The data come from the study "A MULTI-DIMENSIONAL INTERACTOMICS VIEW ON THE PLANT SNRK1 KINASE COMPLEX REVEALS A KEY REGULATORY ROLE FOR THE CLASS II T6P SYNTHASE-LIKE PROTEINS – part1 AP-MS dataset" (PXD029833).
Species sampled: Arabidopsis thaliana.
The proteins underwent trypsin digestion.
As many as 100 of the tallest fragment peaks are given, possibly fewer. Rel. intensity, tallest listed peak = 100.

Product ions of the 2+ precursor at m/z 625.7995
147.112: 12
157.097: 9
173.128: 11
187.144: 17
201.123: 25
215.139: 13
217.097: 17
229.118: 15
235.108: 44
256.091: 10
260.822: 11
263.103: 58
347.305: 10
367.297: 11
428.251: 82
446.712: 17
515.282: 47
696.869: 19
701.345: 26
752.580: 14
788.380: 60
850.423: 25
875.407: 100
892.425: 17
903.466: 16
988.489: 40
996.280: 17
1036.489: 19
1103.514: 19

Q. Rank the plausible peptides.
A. FDLSSADSPPSK (99%)

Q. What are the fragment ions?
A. y1 at 147.112; int LS-28 at 173.128; int LS at 201.123; int DL at 229.118; a2 at 235.108; b2 at 263.103; y4 at 428.251; y5 at 515.282; y7 at 701.345; y8 at 788.380; y9 at 875.407; y10 at 988.489; y11 at 1103.514

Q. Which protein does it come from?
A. Protein-tyrosine-phosphatase PTP1 (PTP1, O82656), residues 19 to 30; the same sequence is also encoded elsewhere (other genes: 1).

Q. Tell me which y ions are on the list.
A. y1, y4, y5, y7, y8, y9, y10 and y11.

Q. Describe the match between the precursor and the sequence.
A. The calculated m/z comes out at 625.7986, for an error of +1.4 ppm.

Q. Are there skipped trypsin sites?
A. No site was missed.